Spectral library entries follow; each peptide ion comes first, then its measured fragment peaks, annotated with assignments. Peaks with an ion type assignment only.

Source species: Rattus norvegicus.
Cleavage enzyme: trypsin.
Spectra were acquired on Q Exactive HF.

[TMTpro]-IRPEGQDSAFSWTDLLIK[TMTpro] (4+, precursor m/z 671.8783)
(120.081, 21) = F immonium
(159.092, 50) = W immonium
(217.082, 3) = TD internal
(246.124, 4) = SW-CO internal
(274.119, 8) = SW internal
(305.214, 5) = tag ion
(451.320, 75) = y1
(564.404, 77) = y2
(677.488, 22) = y3
(800.495, 5) = b4
(905.598, 3) = y5
(1100.602, 30) = b7
(1169.623, 5) = b8-H2O
(1187.634, 23) = b8
(1230.676, 21) = a9
(1240.661, 6) = b9-H2O
(1258.671, 80) = b9
(1377.745, 23) = a10
(1405.739, 84) = b10
(1464.776, 17) = a11
(1474.761, 68) = b11-H2O
(1492.771, 100) = b11
(1650.849, 14) = a12
(1660.839, 10) = b12-H2O
(1678.851, 8) = b12
(1779.896, 4) = b13
(1876.914, 16) = b14-H2O
(1894.924, 94) = b14
Reliability: 99%

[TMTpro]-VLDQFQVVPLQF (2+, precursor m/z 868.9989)
(120.081, 41) = F immonium
(166.086, 6) = y1
(183.149, 32) = PL-CO internal
(211.144, 26) = PL internal
(242.150, 13) = LQ internal
(244.093, 3) = DQ internal
(276.134, 58) = y2-H2O
(277.118, 40) = y2-NH3
(294.145, 31) = y2
(305.214, 3) = tag ion
(339.202, 44) = PLQ internal
(376.287, 6) = a1
(404.282, 28) = b1
(407.228, 5) = y3
(487.255, 5) = y4-NH3
(504.281, 38) = y4
(517.366, 20) = b2
(603.349, 5) = y5
(632.393, 46) = b3
(732.457, 6) = a4
(760.452, 97) = b4
(879.525, 11) = a5
(907.520, 62) = b5
(1007.584, 14) = a6
(1035.578, 100) = b6
(1106.653, 12) = a7
(1134.647, 73) = b7
(1205.721, 5) = a8
(1233.716, 30) = b8
Reliability: 99%

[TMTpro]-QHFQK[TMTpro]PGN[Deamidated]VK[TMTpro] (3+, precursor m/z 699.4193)
(305.215, 18) = tag ion
(433.273, 30) = b1
(451.320, 22) = y1
(550.389, 32) = y2
(570.332, 23) = b2
(717.401, 21) = b3
(722.437, 9) = y4
(819.490, 100) = y5
(845.454, 25) = b4
(1249.768, 16) = a5
(1251.793, 16) = y6
(1277.762, 49) = b5
(1526.920, 16) = y8
(1546.863, 37) = b8
(1663.977, 26) = y9
Reliability: 98%

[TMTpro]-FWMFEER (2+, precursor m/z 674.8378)
(112.087, 5) = R-NH3 immonium
(120.081, 27) = F immonium
(158.092, 10) = y1-NH3
(159.092, 8) = W immonium
(175.119, 57) = y1
(287.135, 9) = y2-NH3
(304.161, 55) = y2
(305.214, 7) = tag ion
(424.288, 10) = a1
(433.204, 5) = y3
(452.283, 25) = b1
(465.195, 5) = WMF internal
(563.245, 8) = y4-NH3
(580.272, 10) = y4
(610.366, 6) = a2
(638.362, 29) = b2
(711.313, 11) = y5
(741.409, 5) = a3
(769.402, 40) = b3
(880.366, 6) = y6-NH3
(888.474, 6) = a4
(897.392, 22) = y6
(916.470, 16) = b4
(1045.516, 14) = b5
(1348.667, 100) = p
Reliability: 99%